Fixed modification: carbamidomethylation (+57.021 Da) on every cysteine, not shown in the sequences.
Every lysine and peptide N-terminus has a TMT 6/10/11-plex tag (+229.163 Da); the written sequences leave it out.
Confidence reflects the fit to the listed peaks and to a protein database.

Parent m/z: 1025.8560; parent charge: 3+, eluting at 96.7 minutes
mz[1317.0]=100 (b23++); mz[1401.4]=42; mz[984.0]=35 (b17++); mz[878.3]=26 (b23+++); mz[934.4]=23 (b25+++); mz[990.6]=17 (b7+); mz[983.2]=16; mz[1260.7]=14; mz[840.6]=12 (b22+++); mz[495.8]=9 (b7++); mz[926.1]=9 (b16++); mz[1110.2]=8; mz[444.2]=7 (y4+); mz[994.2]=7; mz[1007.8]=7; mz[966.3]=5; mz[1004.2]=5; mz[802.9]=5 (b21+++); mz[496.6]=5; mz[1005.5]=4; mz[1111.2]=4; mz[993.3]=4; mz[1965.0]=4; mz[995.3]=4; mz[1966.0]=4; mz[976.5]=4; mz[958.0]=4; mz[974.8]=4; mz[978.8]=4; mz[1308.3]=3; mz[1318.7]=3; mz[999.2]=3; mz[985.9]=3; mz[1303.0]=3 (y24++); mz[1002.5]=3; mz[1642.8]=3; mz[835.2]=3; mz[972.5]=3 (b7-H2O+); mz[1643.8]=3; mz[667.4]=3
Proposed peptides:
1) GLARPEHPPPAPTGQDDPQSQLLPAPC 0.60
Observed mass: 3074.546 Da

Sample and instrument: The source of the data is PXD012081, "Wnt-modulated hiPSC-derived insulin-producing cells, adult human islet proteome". Derived from Homo sapiens. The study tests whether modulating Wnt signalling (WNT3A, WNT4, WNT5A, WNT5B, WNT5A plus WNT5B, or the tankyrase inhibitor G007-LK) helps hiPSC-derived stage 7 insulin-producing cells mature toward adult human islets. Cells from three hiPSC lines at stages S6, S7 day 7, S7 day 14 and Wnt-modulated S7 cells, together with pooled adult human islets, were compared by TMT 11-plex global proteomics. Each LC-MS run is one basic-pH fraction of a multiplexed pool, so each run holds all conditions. Sample conditions: run type: fraction series; material: hiPSC-derived pancreatic endocrine cells and adult pancreatic islets (mixed in TMT pool); extract: basic pH reversed-phase peptide fraction. The peptides result from digestion with trypsin. Recorded with CID fragmentation (instrument: Orbitrap Fusion). Expect fragment mass errors of up to 0.5 m/z.